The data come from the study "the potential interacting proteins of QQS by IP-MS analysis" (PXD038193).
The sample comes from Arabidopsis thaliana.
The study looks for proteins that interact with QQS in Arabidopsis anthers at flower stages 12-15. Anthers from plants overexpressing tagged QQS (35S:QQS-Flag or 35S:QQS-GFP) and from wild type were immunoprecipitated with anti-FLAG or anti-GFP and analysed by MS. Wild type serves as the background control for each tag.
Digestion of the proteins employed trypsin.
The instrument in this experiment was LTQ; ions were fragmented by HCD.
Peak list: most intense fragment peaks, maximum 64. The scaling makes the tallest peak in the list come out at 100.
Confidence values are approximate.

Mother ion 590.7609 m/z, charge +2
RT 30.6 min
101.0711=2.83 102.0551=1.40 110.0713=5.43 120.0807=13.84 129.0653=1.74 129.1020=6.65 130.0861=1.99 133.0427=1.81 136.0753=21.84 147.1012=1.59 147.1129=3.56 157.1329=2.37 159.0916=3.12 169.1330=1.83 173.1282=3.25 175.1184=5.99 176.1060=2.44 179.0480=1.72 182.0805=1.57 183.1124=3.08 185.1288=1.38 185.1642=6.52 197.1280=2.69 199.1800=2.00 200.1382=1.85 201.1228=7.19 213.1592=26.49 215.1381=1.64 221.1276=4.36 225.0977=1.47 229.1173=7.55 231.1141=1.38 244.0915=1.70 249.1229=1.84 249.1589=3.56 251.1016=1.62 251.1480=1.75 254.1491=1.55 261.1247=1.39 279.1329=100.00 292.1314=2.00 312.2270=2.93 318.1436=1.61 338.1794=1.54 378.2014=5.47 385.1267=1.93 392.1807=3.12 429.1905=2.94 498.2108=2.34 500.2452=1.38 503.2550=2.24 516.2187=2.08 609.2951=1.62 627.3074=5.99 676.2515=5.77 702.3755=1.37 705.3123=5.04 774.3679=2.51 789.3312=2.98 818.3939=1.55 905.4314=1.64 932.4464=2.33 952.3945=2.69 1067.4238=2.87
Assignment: IDYLC(cam)SHLC(cam)
Match confidence: very high, 99%
Mods: carbamidomethylation on C5 and carbamidomethylation on C9 | Elemental formula: C50H77N13O16S2 | Calculated monoisotopic mass: 1179.5053 Da | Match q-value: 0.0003 | Order not shown by the fragments: none
Ion assignments:
y1 +C(cam) 179.05
y2 +L 292.13
y3 +H 429.19
y4 +S 516.22
y5 +C(cam) 676.25
y6 +L 789.33
y7 +Y 952.39
y8 +D 1067.42
b2 +ID 229.12
b3 +Y 392.18
y4-H2O 498.21
a2 201.12
internal-SHL 338.18
internal-C(cam)SH 385.13
imm. H 110.07
imm. C(cam) 133.04
imm. Y 136.08